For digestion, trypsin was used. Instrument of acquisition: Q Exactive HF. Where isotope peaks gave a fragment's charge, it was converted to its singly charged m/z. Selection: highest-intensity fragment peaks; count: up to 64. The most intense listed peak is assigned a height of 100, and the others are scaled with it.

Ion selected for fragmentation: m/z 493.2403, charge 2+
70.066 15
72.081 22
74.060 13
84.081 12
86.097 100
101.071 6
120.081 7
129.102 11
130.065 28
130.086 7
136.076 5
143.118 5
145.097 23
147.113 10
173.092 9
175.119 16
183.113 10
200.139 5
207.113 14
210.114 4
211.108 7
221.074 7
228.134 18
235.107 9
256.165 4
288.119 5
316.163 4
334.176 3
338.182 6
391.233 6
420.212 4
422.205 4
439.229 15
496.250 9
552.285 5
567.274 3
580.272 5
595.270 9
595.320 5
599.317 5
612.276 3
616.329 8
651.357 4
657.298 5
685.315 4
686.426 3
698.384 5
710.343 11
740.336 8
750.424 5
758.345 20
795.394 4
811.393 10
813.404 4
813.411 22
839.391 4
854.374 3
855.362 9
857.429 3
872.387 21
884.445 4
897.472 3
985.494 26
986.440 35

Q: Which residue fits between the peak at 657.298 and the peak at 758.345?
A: Measured gap 101.047 versus residue mass 101.048: a match to threonine (T).

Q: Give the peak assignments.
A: 74.06 [imm. T], 86.10 [imm. L/I], 136.08 [imm. Y], 175.12 [y1], 200.14 [a2], 211.11 [b2-NH3], 228.13 [b2], 338.18 [y2], 422.21 [y3-NH3], 439.23 [y3], 657.30 [y4], 740.34 [y5-H2O], 758.35 [y5], 854.37 [y6-H2O], 855.36 [y6-NH3], 872.39 [y6]

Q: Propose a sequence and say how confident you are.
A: LNTW(+31.99)TYR
Confidence: fairly confident, 90%

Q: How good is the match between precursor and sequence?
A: Taking 493.2405 as the calculated m/z, the error equals -0.5 ppm.

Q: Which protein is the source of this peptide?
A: Ammonia-monooxygenase subunit A (amoA, F4N9Y5), residues 201 to 207.

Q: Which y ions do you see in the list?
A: y1, y2, y3, y4, y5 and y6.